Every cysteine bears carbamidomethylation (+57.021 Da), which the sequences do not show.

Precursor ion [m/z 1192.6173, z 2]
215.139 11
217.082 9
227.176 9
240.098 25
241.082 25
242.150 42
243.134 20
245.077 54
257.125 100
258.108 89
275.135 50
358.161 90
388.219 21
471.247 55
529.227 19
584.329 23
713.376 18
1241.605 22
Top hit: DELILEGNDIELVSNSAALIQQ (90%)
PTMs: none; Calculated monoisotopic mass: 2383.2118 Da; Source protein: Large ribosomal subunit protein uL6 (RPL9, P32969); Observed mass: 2383.220 Da; Cleavage: one end was not made by the enzyme; Order not shown by the fragments: D1-E2, G7-L19
Peaks accounted for: y2 = 275.135; y3 = 388.219; b2 = 245.077; b3 = 358.161; b4 = 471.247; b5 = 584.329; b6 = 713.376; y2-H2O = 257.125; y2-NH3 = 258.108; a2 = 217.082; internal EL-CO = 215.139; internal LI = 227.176; internal IQ = 242.150; internal EL = 243.134

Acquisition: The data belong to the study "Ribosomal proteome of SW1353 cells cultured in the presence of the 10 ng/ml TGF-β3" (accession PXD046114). Organism(s): Homo sapiens. Experimental condition: strain: SW1353; material: isolated ribosomes (cytoplasmic fraction); treatment: control (medium refresh); time: 3 days; medium: DMEM high glucose with 10% fetal calf serum; extract: sucrose cushion ribosome pellet. Digestion was done with trypsin. The instrument in this experiment was Q Exactive HF.